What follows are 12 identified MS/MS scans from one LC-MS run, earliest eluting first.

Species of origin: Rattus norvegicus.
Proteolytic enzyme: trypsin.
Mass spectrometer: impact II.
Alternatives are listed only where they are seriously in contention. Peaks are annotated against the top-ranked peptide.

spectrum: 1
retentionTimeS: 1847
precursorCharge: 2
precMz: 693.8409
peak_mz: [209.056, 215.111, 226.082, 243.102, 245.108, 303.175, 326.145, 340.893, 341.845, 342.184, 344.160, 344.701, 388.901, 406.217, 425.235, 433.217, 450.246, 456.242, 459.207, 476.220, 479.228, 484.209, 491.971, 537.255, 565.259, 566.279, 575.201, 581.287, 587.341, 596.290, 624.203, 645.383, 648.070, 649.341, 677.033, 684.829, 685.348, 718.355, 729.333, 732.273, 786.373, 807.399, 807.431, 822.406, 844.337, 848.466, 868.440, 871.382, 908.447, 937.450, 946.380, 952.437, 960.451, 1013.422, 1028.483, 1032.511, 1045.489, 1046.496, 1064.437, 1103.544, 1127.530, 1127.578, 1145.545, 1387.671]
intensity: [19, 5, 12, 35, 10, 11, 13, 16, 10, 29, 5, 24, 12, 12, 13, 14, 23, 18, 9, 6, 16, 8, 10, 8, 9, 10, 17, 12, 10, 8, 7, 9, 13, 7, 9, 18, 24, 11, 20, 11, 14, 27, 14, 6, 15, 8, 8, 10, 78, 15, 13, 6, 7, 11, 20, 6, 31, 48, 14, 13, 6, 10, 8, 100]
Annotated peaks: {"y2": 303.18, "y3": 450.25, "y6": 807.40, "y7": 908.45, "y8": 1045.49, "b4": 479.23, "b7": 822.41, "b8": 937.45, "y3-NH3": 433.22, "y8-NH3": 1028.48, "y9-NH3": 1127.53, "b2-NH3": 226.08, "a2": 215.11, "p-H2O++": 684.83, "internal-TLED": 459.21}
Putative IDs: {"NQVHTLEDFQR": 0.99}
Explained intensity: 29%
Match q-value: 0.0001

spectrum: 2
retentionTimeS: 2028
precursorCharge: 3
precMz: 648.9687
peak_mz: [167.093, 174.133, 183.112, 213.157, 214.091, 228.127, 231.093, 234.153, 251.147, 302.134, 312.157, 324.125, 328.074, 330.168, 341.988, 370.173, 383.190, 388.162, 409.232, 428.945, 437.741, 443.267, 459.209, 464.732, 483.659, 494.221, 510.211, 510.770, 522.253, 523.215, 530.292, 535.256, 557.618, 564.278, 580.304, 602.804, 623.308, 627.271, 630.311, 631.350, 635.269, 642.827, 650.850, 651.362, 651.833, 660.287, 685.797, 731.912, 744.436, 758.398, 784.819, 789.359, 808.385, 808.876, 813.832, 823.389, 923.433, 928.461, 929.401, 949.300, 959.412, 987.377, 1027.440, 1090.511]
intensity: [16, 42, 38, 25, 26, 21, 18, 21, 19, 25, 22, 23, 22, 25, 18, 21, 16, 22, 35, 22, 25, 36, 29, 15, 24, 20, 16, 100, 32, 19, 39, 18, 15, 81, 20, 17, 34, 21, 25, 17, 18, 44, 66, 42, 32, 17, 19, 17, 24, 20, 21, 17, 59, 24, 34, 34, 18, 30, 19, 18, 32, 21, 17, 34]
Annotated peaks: {"y5": 564.28, "y8": 928.46, "y8++": 464.73, "y9++": 522.25, "y14++": 808.39, "y16++": 923.43, "b3": 330.17, "b4": 459.21, "y12-NH3++": 685.80, "b2-H2O": 183.11, "b3-H2O": 312.16}
Putative IDs: {"VTEEVQDTDHQVWSGSK": 0.90}
Explained intensity: 21%
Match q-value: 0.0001

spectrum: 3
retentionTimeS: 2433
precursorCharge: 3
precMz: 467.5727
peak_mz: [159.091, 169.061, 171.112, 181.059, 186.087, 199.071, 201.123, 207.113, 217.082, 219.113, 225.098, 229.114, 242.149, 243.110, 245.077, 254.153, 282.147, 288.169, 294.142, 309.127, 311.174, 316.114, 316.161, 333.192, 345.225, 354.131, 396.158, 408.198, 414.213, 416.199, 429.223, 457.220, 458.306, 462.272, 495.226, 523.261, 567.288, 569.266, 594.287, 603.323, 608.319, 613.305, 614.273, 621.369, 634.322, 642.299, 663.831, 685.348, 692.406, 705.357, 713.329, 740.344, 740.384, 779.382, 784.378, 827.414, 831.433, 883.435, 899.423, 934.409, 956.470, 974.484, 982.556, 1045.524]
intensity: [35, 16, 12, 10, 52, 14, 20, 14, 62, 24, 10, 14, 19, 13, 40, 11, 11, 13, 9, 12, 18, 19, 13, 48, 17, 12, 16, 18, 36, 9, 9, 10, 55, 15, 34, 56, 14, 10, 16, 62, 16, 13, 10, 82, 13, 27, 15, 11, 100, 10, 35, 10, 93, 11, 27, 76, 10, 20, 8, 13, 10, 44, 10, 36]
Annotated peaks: {"y2": 333.19, "y5": 603.32, "y6": 740.38, "y7": 827.41, "y7++": 414.21, "y8": 974.48, "y9": 1045.52, "y9++": 523.26, "y11++": 608.32, "b2": 186.09, "b3": 243.11, "y2-NH3": 316.16, "y8-H2O": 956.47, "y12-NH3++": 663.83, "b2-NH3": 169.06, "b3-H2O": 225.10, "internal-GIA": 242.15, "internal-HGNV": 408.20, "internal-GNVW": 457.22, "immonium W": 159.09}
Putative IDs: {"GQGIAFSHGNVWK": 0.99}
Explained intensity: 42%
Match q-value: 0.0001

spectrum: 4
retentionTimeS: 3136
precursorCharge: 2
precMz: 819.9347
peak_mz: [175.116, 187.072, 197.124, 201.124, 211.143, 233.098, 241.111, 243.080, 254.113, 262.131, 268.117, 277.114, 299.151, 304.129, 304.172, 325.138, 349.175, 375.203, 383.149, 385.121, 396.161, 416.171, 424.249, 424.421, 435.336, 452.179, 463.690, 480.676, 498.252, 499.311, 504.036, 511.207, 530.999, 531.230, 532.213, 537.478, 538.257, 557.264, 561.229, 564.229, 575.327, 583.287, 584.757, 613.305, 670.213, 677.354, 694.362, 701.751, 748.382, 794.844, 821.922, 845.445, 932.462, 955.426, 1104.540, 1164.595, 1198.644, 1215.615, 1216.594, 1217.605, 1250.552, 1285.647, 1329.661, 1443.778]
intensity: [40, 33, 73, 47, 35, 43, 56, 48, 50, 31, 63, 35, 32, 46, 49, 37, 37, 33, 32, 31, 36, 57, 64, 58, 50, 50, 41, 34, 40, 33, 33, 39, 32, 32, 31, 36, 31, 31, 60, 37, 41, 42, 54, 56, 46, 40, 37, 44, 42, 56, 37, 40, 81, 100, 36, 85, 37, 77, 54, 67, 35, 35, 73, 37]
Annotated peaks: {"y1": 175.12, "y6": 748.38, "y7": 845.45, "y8": 932.46, "y11": 1215.62, "y12": 1329.66, "b2": 197.12, "b4": 424.25, "b11-NH3": 1104.54}
Putative IDs: {"VPLNPSVSPTETELR": 0.90}
Explained intensity: 18%
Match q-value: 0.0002

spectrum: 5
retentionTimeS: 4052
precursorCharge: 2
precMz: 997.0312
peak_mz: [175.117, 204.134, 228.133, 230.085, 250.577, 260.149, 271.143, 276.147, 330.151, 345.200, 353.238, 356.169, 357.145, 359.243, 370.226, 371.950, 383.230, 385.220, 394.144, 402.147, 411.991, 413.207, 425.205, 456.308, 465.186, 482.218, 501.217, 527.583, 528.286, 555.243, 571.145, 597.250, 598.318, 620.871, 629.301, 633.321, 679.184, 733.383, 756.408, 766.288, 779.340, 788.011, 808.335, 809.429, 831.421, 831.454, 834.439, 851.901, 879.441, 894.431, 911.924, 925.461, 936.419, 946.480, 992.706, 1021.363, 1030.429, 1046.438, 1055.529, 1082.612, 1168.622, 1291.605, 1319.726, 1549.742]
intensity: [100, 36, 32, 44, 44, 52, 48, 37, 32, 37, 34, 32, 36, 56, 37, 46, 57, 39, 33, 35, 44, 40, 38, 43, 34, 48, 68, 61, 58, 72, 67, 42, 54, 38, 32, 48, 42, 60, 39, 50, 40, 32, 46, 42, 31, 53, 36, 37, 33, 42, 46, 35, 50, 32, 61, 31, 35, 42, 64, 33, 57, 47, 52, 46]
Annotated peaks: {"y1": 175.12, "y3": 359.24, "y8": 831.45, "y11": 1168.62, "b6": 598.32, "b5-NH3": 482.22}
Putative IDs: {"VLDGNVNLSLHGVAMNAIR": 0.90}
Explained intensity: 13%
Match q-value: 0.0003

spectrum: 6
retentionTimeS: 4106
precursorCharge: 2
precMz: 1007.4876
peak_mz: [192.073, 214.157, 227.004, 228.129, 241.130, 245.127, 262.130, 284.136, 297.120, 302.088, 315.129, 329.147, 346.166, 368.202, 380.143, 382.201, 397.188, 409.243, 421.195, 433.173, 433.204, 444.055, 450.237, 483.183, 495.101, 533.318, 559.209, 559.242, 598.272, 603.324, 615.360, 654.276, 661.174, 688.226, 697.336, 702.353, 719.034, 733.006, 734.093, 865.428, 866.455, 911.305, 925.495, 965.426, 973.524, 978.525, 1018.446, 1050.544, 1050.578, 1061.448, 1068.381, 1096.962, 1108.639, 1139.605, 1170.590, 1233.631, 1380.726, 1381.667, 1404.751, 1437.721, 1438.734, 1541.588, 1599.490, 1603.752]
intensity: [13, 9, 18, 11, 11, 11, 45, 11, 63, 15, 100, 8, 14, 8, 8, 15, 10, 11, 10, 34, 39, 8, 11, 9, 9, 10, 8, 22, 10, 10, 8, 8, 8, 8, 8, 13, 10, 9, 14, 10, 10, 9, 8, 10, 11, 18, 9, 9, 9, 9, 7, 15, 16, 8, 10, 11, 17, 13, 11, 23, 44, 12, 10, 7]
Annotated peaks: {"y3": 433.20, "y8": 978.53, "y13": 1437.72, "b3": 315.13, "b9": 965.43, "b3-H2O": 297.12, "b10-H2O": 1018.45}
Putative IDs: {"EGQVYGETTAIYVAVEER": 0.90}
Explained intensity: 27%
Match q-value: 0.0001

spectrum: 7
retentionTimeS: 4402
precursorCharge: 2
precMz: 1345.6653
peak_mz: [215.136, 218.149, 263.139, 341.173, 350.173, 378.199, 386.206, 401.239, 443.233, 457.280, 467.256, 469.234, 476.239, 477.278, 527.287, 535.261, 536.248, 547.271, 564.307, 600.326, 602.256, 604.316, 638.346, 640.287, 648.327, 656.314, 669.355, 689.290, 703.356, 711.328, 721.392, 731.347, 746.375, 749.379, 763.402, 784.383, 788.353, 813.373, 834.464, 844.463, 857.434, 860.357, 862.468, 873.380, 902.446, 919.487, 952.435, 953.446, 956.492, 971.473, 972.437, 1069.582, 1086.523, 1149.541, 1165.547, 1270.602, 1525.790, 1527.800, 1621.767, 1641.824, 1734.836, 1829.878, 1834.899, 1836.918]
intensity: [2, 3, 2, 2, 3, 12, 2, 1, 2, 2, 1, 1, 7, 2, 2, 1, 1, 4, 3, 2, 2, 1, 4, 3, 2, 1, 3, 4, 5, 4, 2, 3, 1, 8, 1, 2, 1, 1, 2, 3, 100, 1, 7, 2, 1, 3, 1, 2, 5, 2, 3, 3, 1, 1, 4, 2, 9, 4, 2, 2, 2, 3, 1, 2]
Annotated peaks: {"y2": 218.15, "y4": 476.24, "y5": 547.27, "y7": 703.36, "y9": 857.43, "y10": 956.49, "y11": 1069.58, "y16": 1525.79, "y16++": 763.40, "y20++": 971.47, "b2": 215.14, "b3": 378.20, "b4": 477.28, "b5": 564.31, "b7": 749.38, "b8": 862.47, "b9": 919.49, "b11": 1165.55, "b16": 1621.77, "b17": 1734.84, "b8-H2O": 844.46, "b9-NH3": 902.45, "a8": 834.46, "internal-YV": 263.14, "internal-YVS": 350.17}
Putative IDs: {"TIYVSGQIGMDPSSGQLVPGGVAEEAK": 0.99}
Explained intensity: 71%
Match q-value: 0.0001

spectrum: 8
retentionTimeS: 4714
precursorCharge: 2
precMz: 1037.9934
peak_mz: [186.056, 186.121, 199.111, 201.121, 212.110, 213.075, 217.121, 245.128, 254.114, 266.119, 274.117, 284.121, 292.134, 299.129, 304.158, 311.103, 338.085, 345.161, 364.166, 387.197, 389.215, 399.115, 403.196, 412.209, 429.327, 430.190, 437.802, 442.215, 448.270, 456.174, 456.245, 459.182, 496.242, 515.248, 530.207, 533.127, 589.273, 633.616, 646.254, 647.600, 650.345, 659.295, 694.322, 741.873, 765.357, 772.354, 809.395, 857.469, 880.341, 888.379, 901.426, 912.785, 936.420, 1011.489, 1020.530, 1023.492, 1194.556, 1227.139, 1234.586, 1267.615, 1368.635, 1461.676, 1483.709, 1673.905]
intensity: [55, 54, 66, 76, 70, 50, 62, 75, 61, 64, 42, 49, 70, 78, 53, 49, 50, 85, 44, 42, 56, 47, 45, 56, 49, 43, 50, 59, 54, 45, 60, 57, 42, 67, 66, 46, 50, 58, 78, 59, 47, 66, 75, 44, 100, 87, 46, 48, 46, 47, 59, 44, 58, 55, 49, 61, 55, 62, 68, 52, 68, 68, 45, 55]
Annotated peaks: {"y6": 694.32, "y7": 765.36, "y9": 1011.49, "y11": 1267.62, "y12": 1368.64, "b3": 292.13, "y4-NH3": 459.18, "b3-H2O": 274.12, "b4-H2O": 387.20, "b11-NH3": 1194.56}
Putative IDs: {"AGYLSTNTQQFVAAFEDGR": 0.90}
Explained intensity: 17%
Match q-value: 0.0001

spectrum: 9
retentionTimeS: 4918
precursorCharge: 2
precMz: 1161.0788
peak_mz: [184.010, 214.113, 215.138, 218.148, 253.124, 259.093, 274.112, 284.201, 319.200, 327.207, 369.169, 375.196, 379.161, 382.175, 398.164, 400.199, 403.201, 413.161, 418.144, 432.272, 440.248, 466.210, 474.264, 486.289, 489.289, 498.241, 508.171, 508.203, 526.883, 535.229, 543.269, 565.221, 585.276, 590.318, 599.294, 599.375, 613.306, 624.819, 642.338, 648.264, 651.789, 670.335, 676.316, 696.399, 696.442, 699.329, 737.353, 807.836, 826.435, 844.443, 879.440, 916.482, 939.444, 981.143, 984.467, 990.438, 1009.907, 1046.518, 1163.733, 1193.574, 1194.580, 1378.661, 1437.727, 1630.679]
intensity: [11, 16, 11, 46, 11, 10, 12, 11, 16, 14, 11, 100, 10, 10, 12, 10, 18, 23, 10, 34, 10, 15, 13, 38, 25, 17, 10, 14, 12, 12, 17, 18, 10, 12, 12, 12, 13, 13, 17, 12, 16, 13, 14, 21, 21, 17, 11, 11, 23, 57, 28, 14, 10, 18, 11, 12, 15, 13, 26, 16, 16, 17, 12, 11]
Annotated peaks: {"y2": 218.15, "y3": 319.20, "y8": 844.44, "y10": 1046.52, "y11": 1193.57, "y13": 1378.66, "b3": 375.20, "y8-H2O": 826.44, "y11 iso1": 1194.58}
Putative IDs: {"INFLVNNAGGQFMAPAEDITAK": 0.90}
Explained intensity: 27%
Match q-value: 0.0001

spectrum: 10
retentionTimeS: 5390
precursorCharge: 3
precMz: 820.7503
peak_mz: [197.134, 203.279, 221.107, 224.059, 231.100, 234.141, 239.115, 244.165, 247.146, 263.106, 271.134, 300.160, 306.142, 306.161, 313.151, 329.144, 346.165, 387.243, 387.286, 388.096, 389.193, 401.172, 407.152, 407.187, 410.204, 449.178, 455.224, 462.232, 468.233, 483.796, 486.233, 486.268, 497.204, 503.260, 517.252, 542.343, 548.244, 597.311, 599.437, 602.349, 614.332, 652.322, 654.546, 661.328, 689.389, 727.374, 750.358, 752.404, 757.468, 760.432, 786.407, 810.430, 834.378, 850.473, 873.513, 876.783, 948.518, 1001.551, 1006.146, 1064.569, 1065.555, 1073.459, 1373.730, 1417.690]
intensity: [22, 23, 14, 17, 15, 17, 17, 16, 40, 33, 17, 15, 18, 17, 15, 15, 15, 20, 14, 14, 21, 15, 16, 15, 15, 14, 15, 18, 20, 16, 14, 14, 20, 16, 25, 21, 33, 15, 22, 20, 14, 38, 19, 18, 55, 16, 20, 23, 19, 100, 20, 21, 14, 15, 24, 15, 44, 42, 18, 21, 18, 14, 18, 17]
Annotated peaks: {"y6": 689.39, "y7": 760.43, "y8": 873.51, "b2": 247.15, "b4": 548.24, "b5": 661.33}
Putative IDs: {"VFDWIEANLNEQQIASNTLVR": 0.90}
Explained intensity: 20%
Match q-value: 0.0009

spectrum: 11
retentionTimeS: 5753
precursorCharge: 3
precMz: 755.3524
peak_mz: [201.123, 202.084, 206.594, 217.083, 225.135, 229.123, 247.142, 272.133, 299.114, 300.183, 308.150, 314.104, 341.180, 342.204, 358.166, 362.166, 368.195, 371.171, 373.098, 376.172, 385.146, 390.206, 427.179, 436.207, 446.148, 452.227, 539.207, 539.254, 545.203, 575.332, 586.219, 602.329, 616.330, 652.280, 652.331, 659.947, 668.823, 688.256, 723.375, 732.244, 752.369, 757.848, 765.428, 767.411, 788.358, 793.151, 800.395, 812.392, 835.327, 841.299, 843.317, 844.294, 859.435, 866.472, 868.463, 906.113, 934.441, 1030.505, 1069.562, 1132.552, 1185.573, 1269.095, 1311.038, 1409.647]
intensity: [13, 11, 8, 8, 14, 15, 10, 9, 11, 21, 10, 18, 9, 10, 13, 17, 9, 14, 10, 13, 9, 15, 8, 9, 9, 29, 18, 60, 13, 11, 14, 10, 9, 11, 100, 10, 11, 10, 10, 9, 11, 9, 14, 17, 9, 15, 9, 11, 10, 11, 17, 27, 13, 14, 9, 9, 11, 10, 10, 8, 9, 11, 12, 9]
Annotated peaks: {"y3": 452.23, "y4": 539.25, "y5": 652.33, "y6": 765.43, "y7": 866.47, "b2": 247.14, "b3": 362.17, "y2-NH3": 272.13, "y12-NH3": 1409.65, "b8-H2O": 934.44, "internal-SNED": 446.15, "internal-FDFE": 539.21}
Putative IDs: {"VFDFELSNEDMATLLSYNR": 0.90}
Explained intensity: 33%
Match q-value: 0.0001

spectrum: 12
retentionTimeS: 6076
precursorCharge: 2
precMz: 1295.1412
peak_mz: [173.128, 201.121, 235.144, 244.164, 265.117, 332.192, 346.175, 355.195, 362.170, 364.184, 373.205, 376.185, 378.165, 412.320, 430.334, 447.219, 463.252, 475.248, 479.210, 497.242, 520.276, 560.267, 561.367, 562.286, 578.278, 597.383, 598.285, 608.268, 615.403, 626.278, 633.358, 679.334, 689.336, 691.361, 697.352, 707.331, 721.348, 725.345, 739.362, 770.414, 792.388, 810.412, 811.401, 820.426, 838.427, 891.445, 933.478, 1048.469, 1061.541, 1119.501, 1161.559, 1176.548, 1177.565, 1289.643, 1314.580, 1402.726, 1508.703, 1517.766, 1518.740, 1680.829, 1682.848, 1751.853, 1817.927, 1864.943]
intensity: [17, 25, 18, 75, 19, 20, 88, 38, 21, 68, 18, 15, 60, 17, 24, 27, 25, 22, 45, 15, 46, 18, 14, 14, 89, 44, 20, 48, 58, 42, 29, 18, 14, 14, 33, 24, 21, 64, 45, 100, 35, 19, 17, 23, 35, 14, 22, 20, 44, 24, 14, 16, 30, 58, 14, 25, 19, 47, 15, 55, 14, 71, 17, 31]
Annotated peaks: {"y2": 244.16, "y3": 373.21, "y4": 520.28, "y5": 633.36, "y6": 770.41, "y7": 933.48, "y8": 1061.54, "y9": 1176.55, "y10": 1289.64, "y11": 1402.73, "y12": 1517.77, "y13": 1680.83, "y14": 1751.85, "y15": 1864.94, "b2": 201.12, "b3": 364.18, "b4": 463.25, "b5": 578.28, "b6": 725.35, "b7": 838.43, "y3-H2O": 355.20, "b3-H2O": 346.18, "b5-H2O": 560.27, "b6-H2O": 707.33, "b7-H2O": 820.43, "a2": 173.13, "a6": 697.35, "internal-TY": 265.12, "internal-FLA": 332.19, "internal-VDF": 362.17, "internal-DFL": 376.19, "internal-YVD": 378.17, "internal-DFLA": 447.22, "internal-TYVD": 479.21}
Putative IDs: {"VTYVDFLAYDILDQYHIFEPK": 0.99}
Explained intensity: 66%
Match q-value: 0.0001